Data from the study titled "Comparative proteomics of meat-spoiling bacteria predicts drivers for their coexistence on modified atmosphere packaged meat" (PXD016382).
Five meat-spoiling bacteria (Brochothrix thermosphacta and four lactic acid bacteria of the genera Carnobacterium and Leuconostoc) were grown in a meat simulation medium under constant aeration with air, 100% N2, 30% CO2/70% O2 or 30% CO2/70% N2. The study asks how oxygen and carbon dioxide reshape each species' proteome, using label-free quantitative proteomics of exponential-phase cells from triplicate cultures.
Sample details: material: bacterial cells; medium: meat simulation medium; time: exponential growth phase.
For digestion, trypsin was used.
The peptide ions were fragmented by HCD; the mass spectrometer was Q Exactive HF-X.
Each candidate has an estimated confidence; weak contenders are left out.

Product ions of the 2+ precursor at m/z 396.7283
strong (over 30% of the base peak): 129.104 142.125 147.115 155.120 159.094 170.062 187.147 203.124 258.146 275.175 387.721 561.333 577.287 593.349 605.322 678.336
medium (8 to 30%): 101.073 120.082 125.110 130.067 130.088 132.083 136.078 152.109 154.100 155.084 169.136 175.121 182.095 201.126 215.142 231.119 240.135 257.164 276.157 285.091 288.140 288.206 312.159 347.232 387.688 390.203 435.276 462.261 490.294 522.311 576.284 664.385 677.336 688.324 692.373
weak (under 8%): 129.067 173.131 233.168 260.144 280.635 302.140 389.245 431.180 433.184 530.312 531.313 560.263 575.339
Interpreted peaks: 593.349 = y5, 387.721 = precursor-H2O++, 522.311 = y4, 175.121 = y1, 435.276 = y3, 120.082 = imm(F), 288.206 = y2, 182.095 = b2-H2O, 101.073 = a1, 664.385 = y6, 575.339 = y5-H2O
Peptide: QAASFIR
Assignment confidence: 0.98
Modified residues: none
Elemental formula: C35H57N11O10
Precursor mass error: +16.5 ppm
Matched intensity: 15%
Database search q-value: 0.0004
Protein: Purine nucleoside phosphorylase (RAK27_09320, A0AAW9K623)
Position in protein: 10-16
Species: Carnobacterium maltaromaticum
Apparently also in the isolation window: VMVDSIK [z=2] - 147.115 = y1, 231.119 = b2, 347.232 = y3, 462.261 = y4, 561.333 = y5, 692.373 = y6